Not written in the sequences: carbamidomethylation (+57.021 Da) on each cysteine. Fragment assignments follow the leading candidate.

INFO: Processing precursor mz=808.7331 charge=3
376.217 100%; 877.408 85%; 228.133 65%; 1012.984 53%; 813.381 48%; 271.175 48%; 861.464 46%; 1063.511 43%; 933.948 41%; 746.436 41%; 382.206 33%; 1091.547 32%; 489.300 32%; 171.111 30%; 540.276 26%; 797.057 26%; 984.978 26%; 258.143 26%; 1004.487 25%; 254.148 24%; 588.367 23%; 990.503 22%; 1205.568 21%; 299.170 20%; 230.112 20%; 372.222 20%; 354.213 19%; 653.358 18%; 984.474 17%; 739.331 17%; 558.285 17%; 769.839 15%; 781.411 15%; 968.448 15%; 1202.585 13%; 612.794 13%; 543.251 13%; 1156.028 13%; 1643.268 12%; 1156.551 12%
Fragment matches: [(376.217, "y3"), (489.300, "y4"), (588.367, "y5"), (746.436, "y7"), (861.464, "y8"), (990.503, "y9"), (1091.547, "y10"), (813.381, "y15²⁺"), (877.408, "y17²⁺"), (933.948, "y18²⁺"), (984.474, "y19²⁺"), (1012.984, "y20²⁺"), (1063.511, "y21²⁺"), (171.111, "b2"), (228.133, "b3"), (299.170, "b4"), (558.285, "b7"), (1205.568, "b14"), (258.143, "y2-NH3"), (1202.585, "y11-NH3"), (382.206, "b5-H2O"), (540.276, "b7-H2O"), (653.358, "b8-H2O"), (781.411, "b10-H2O"), (271.175, "a4"), (230.112, "internal-QT"), (984.978, "y19²⁺ M+1")]
Interpretation: LGGATGTLGAPTADQTEDGTVITQK plus a sodium ion in place of a proton (+21.982 Da), site not determined, 0.90
Taxon: Mycolicibacterium smegmatis

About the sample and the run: Taxonomy: Mycolicibacterium smegmatis. The sample: material: cells; genotype: wild type (untagged); time: stationary phase (24 h); medium: Middlebrook 7H9 with 0.2% glycerol and 0.05% Tween 80; extract: anti-FLAG immunoprecipitation eluate. Digestion: trypsin. Mass spectrometer: Orbitrap Fusion Lumos. Fragmentation method: HCD.